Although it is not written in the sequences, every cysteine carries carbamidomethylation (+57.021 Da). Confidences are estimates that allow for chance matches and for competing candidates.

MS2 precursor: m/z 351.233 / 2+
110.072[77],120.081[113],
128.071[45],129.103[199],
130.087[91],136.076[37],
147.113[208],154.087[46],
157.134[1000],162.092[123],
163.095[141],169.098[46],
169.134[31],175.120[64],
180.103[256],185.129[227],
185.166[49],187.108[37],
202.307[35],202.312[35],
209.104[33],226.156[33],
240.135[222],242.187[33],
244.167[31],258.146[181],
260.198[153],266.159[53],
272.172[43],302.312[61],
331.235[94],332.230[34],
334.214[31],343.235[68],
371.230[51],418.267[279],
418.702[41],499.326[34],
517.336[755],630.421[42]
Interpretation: AIVSALK [high, 99%]
Formula: C32H60N8O9
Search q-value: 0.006
Organism: Bos taurus
Order not shown by the fragments: none
Ions assigned: 157.134 -> a2 | 517.336 -> y5 | 418.267 -> y4 | 185.129 -> b2 | 240.135 -> VSA-H2O internal | 147.113 -> y1 | 129.103 -> y1-H2O | 258.146 -> VSA internal | 260.198 -> y2 | 331.235 -> y3 | 130.087 -> y1-NH3 | 343.235 -> a4 | 371.230 -> b4 | 169.098 -> VS-H2O internal | 630.421 -> y6 | 187.108 -> VS internal | 499.326 -> y5-H2O | 242.187 -> y2-H2O

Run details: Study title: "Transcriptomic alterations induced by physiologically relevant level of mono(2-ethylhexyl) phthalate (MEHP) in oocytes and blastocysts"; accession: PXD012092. Source species: Bos taurus. Sample conditions: material: in vitro matured oocytes (pool of 200). The proteins had been digested by trypsin. Instrument: Q Exactive.